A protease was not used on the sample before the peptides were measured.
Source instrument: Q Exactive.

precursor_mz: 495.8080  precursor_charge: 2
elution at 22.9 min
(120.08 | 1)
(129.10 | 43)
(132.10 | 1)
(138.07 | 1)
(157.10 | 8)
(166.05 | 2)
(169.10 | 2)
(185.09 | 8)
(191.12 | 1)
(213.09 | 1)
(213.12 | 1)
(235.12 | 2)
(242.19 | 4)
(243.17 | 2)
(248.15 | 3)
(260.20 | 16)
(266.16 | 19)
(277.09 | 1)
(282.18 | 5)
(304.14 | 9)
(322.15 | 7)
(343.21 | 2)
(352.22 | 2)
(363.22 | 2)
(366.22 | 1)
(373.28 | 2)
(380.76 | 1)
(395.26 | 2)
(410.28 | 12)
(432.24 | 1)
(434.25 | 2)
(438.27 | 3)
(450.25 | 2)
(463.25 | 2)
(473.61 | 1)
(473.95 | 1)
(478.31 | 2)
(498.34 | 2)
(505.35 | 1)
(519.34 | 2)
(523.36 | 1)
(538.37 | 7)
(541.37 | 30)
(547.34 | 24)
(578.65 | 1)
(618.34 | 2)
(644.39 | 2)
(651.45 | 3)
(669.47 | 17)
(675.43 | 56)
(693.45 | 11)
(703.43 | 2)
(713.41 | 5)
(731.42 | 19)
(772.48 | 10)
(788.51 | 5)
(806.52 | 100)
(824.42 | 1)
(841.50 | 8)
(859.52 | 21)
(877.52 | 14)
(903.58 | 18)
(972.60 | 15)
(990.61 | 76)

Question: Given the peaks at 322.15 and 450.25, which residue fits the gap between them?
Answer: A difference of 128.10 is observed; it matches lysine (K), residue mass 128.09.

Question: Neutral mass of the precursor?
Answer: Evaluating 2 × (m/z − 1.00728) gives 989.601 Da.

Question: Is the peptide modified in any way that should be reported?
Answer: Nope.

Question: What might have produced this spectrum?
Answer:
  SPHKPALKL, firm

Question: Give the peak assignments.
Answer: 806.52 -> y7, 990.61 -> prec, 541.37 -> y5, 859.52 -> b8, 731.42 -> b7, 266.16 -> int. HK, 903.58 -> y8, 669.47 -> y6, 260.20 -> y2, 410.28 -> int. KPAL, 304.14 -> b3-18, 157.10 -> a2, 185.09 -> b2, 841.50 -> b8-18, 322.15 -> b3, 282.18 -> int. PAL, 713.41 -> b7-18, 242.19 -> y2-18, 450.25 -> b4, 618.34 -> b6, 235.12 -> int. PH, 363.22 -> int. PHK, 703.43 -> a7, 644.39 -> int. PHKPAL, 243.17 -> y2-17, 373.28 -> y3, 169.10 -> int. PA, 434.25 -> int. HKPA, 132.10 -> y1, 432.24 -> b4-18

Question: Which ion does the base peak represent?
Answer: The m/z 806.52 peak is y7, meaning the last 7 residues (HKPALKL), charge 1+.

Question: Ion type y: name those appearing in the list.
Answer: y1, y2, y3, y5, y6, y7 and y8.

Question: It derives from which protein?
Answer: Zinc finger and SCAN domain-containing protein 32 (ZSCAN32, Q9NX65), residues 509 to 517.